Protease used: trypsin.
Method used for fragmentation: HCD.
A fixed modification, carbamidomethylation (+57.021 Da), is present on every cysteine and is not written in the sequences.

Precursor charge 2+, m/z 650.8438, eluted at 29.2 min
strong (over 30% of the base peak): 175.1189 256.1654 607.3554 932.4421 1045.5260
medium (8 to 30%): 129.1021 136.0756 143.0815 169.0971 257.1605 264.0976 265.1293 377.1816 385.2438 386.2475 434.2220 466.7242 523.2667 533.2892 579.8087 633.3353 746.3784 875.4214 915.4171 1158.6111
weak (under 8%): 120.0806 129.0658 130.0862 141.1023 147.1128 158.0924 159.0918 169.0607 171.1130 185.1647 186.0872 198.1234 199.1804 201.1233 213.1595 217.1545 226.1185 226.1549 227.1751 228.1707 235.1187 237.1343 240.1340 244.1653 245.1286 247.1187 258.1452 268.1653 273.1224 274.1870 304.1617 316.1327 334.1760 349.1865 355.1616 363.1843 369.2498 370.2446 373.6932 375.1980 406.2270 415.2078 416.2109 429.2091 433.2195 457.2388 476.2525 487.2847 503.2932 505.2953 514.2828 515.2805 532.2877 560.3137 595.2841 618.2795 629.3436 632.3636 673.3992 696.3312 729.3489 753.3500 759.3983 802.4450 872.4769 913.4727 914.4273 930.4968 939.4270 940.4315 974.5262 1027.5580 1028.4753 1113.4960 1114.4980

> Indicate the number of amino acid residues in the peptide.
Peptide length = 11 residues.

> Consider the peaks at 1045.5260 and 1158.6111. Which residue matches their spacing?
A gap of 113.0851 fits leucine or isoleucine (L/I), residue mass 113.0841.

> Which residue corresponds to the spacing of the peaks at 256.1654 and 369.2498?
The spacing of 113.0844 matches leucine or isoleucine (L/I), whose residue mass is 113.0841.

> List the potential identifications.
* (+43.01)-VLIGENEKAER	99%

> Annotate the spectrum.
143.08 = b1, 158.09 = y1-NH3, 171.11 = internal IG, 175.12 = y1, 199.18 = internal LI-CO, 227.18 = internal LI, 228.17 = a2, 240.13 = internal EK-H2O, 256.17 = b2, 258.15 = internal EK, 304.16 = y2, 369.25 = b3, 373.69 = y6²⁺, 375.20 = y3, 429.21 = y7-H2O²⁺, 466.72 = y8²⁺, 503.29 = y4, 523.27 = y9²⁺, 579.81 = y10²⁺, 729.35 = y6-NH3, 746.38 = y6, 875.42 = y7, 914.43 = y8-H2O, 915.42 = y8-NH3, 932.44 = y8, 1045.53 = y9, 1158.61 = y10

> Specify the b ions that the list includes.
b1, b2 and b3.